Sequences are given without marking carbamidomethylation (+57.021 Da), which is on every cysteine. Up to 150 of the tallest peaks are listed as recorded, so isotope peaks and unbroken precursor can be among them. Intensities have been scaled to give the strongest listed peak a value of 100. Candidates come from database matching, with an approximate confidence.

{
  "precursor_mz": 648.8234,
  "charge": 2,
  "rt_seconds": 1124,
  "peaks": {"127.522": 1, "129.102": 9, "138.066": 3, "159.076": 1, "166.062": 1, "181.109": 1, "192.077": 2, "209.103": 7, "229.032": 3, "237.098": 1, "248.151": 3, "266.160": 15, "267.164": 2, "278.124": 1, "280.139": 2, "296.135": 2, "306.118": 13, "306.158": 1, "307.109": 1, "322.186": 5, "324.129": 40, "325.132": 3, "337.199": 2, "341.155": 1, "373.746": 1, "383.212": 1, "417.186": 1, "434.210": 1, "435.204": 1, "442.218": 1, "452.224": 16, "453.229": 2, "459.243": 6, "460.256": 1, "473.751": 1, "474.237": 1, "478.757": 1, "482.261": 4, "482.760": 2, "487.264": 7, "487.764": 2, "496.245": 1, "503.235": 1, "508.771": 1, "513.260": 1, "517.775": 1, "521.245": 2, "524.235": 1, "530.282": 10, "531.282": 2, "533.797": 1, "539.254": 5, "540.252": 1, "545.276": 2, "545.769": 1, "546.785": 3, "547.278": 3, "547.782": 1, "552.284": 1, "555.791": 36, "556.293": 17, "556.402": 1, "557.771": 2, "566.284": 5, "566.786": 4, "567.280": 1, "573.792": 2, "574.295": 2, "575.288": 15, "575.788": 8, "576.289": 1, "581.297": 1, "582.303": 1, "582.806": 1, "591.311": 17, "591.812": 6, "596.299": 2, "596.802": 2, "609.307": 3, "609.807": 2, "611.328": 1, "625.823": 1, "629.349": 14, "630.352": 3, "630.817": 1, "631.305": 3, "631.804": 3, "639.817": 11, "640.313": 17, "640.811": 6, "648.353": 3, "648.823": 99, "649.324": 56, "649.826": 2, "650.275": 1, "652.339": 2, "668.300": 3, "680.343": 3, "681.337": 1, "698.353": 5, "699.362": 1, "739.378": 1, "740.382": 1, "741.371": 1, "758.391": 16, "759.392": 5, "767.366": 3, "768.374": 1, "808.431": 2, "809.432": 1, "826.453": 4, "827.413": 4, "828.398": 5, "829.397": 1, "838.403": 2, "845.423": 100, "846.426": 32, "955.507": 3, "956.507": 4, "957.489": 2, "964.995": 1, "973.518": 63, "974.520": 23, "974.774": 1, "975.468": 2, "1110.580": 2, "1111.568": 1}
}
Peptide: DAHKSEVAHRF
Chance of being right: 99%
Alternatives: none in contention
Calculated mass: 1295.6371 Da | Precursor error: -3.7 ppm | Intensity explained: 84% | Backbone bonds with an ion: 10 of 10 | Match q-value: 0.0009 | Protein: Albumin (ALB, P02768) | Species: Homo sapiens | Observed mass: 1295.632 Da | Specificity: one end was not made by the enzyme | Residues whose order the peaks leave open: none
Peaks accounted for:
- 322.186: y2 +RF
- 459.243: y3 +H
- 530.282: y4 +A
- 629.349: y5 +V
- 758.391: y6 +E
- 845.423: y7 +S
- 973.518: y8 +K
- 487.264: y8 2+
- 1110.580: y9 +H
- 555.791: y9 2+
- 591.311: y10 2+ +A
- 324.129: b3 +DAH
- 452.224: b4 +K
- 539.254: b5 +S
- 668.300: b6 +E
- 767.366: b7 +V
- 838.403: b8 +A
- 975.468: b9 +H
- 566.284: b10 2+ +R
- 442.218: y3-NH3
- 513.260: y4-NH3
- 741.371: y6-NH3
- 827.413: y7-H2O
- 828.398: y7-NH3
- 955.507: y8-H2O
- 546.785: y9-H2O 2+
- 547.278: y9-NH3 2+
- 582.303: y10-H2O 2+
- 306.118: b3-H2O
- 434.210: b4-H2O
- 521.245: b5-H2O
- 557.771: b10-NH3 2+
- 159.076: a2
- 296.135: a3
- 639.817: prec-H2O 2+
- 640.313: prec-NH3 2+
- 648.823: prec 2+
- 181.109: internal-AH-CO
- 209.103: internal-AH
- 266.160: internal-HK
- 337.199: internal-AHK
- 267.164: internal-HK isotope
- 325.132: b3 isotope
- 453.229: b4 isotope
- 487.764: y8 2+ isotope
- 531.282: y4 isotope
- 547.782: y9-NH3 2+ isotope
- 556.293: y9 2+ isotope
- 566.786: b10 2+ isotope
- 582.806: y10-H2O 2+ isotope
- 591.812: y10 2+ isotope
- 630.352: y5 isotope
- 640.811: prec-NH3 2+ isotope
- 649.324: prec 2+ isotope
- 649.826: prec 2+ 2nd isotope
- 759.392: y6 isotope
- 768.374: b7 isotope
- 829.397: y7-NH3 isotope
- 846.426: y7 isotope
- 974.520: y8 isotope

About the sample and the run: Taxonomy: Homo sapiens. Proteolytic enzyme: Lys-N. Run on Orbitrap Eclipse, fragmented with HCD.